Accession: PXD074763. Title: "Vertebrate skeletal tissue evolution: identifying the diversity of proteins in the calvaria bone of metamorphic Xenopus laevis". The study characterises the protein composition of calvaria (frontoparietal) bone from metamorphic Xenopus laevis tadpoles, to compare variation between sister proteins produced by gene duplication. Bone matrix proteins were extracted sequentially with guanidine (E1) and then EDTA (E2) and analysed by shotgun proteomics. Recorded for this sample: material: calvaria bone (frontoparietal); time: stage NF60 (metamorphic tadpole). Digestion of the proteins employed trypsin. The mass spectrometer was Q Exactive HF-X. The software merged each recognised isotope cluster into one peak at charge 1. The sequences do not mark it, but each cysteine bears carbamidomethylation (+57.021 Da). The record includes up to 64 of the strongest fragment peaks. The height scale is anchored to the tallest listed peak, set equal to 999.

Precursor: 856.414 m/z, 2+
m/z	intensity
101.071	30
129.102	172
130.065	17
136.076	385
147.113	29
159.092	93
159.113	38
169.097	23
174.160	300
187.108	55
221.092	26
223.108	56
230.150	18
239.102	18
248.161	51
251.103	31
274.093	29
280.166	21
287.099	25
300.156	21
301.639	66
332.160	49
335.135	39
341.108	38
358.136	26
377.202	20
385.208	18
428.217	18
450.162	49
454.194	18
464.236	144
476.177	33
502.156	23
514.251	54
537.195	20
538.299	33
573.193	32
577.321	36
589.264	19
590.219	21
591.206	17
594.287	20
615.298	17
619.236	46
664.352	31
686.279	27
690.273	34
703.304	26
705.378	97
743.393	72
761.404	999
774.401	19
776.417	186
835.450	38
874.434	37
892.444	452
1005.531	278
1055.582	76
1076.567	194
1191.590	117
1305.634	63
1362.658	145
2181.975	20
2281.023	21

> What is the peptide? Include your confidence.
VSYGNDALMPSLSETK
Match probability: 99%

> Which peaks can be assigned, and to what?
  761.404 y7+
  892.444 y8+
  136.076 immonium Y
  1005.531 y9+
  1076.567 y10+
  129.102 y1-H2O+
  1362.658 y13+
  464.236 y4+
  1191.590 y11+
  743.393 y7-H2O+
  1305.634 y12+
  223.108 SY-CO internal
  187.108 b2+
  514.251 PSLSE internal
  248.161 y2+
  332.160 b3-H2O+
  450.162 YGND internal
  619.236 b6-NH3+
  335.135 YGN internal
  159.113 a2+
  874.434 y8-H2O+
  577.321 y5+
  690.273 b7-NH3+
  251.103 SY internal
  664.352 y6+
  147.113 y1+
  221.092 YG internal
  358.136 GNDA internal
  287.099 GND internal
  169.097 b2-H2O+
  300.156 DAL internal
  377.202 y3+
  385.208 PSLS internal
  230.150 y2-H2O+
  615.298 PSLSET internal